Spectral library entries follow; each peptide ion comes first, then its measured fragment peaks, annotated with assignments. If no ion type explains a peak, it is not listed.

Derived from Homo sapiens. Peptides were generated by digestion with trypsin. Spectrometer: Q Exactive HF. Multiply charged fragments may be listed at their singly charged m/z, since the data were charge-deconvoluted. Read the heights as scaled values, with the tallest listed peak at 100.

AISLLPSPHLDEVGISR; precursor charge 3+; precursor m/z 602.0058
157.133 : 76% <a2>; 158.092 : 7% <y1-17>; 175.118 : 41% <y1>; 185.128 : 23% <b2>; 245.127 : 10% <y2-17>; 254.149 : 18% <b3-18>; 314.207 : 13% <int(ISL)>; 385.246 : 9% <b4>; 660.365 : 15% <y6>; 710.380 : 12% <y13^2>
775.388 : 25% <y7>; 888.474 : 33% <y8>; 1025.536 : 53% <y9>; 1122.585 : 100% <y10>; 1306.670 : 61% <y12>
Certainty: 99%

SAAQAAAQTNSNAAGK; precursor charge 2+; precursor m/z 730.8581
159.076 : 74% <b2>; 200.103 : 62% <int(AQ)>; 204.136 : 33% <y2>; 230.114 : 34% <b3>; 271.140 : 39% <int(AAQ)>; 429.209 : 44% <b5>; 547.285 : 61% <y6>; 661.328 : 37% <y7>; 762.370 : 44% <y8>; 961.462 : 100% <y10>
1032.500 : 83% <y11>; 1103.558 : 42% <y12>
Certainty: 99%